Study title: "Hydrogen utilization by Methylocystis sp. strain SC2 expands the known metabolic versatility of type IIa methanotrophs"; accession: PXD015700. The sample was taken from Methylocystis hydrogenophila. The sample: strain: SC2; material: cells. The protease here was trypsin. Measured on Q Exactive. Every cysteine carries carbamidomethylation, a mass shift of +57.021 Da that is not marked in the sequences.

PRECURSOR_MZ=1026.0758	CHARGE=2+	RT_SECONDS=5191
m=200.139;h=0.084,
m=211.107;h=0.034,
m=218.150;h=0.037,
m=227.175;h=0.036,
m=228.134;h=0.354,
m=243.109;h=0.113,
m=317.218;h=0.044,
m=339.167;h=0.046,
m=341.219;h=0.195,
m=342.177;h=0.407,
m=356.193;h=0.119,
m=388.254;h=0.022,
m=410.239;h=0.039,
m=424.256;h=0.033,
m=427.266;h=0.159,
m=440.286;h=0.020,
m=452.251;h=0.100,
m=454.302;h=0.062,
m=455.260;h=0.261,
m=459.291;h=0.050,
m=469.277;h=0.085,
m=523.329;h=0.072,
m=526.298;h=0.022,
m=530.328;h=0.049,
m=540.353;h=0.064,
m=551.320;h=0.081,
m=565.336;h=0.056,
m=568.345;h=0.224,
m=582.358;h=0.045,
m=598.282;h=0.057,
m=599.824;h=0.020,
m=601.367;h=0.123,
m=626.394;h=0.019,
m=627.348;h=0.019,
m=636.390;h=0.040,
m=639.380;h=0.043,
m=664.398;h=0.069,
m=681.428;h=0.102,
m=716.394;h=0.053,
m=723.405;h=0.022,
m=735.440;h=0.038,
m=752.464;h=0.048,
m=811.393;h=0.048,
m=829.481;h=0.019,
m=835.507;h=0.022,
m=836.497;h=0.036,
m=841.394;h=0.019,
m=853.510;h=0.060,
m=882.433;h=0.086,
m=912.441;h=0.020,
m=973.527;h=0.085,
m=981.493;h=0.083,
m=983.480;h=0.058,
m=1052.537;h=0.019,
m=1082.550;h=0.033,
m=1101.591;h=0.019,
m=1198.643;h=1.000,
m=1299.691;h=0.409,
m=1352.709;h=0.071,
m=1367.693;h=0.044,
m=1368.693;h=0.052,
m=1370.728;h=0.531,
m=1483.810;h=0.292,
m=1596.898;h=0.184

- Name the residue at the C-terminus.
  K (lysine).

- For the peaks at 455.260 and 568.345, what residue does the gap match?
  The distance between the peaks is 113.085, which fits the residue mass of leucine or isoleucine (L/I), 113.084.

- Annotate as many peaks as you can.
  y2 +AK 218.150, y3 +V 317.218, y4 +A 388.254, y5 +A 459.291, y6 +A 530.328, y7 +A 601.367, y8 +D 716.394, y9 +L 829.481, y11 +GS 973.527, y12 +Q 1101.591, y13 +P 1198.643, y13++ 599.824, y14 +T 1299.691, y15 +A 1370.728, y16 +I 1483.810, y17 +L 1596.898, b2 +VQ 228.134, b3 +N 342.177, b4 +I 455.260, b5 +L 568.345, b6 +I 681.428, b7 +A 752.464, b8 +T 853.510, y15-H2O 1352.709, b2-NH3 211.107, b5-NH3 551.320, b6-NH3 664.398, b7-NH3 735.440, b8-H2O 835.507, a2 200.139, a4 427.266, a5 540.353, int(IL) 227.175, int(QN) 243.109, int(NIL) 341.219, int(QNI) 356.193, int(NILI) 454.302, int(QNIL) 469.277, int(PQGSLD) 598.282

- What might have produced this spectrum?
  1) VQNILIATPQGSLDAAAAVAK (confidence 0.99)

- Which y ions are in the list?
  y2, y3, y4, y5, y6, y7, y8, y9, y11, y12, y13, y14, y15, y16 and y17.

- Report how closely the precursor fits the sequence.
  theoretical_mz=1026.0784; error=-2.5 ppm.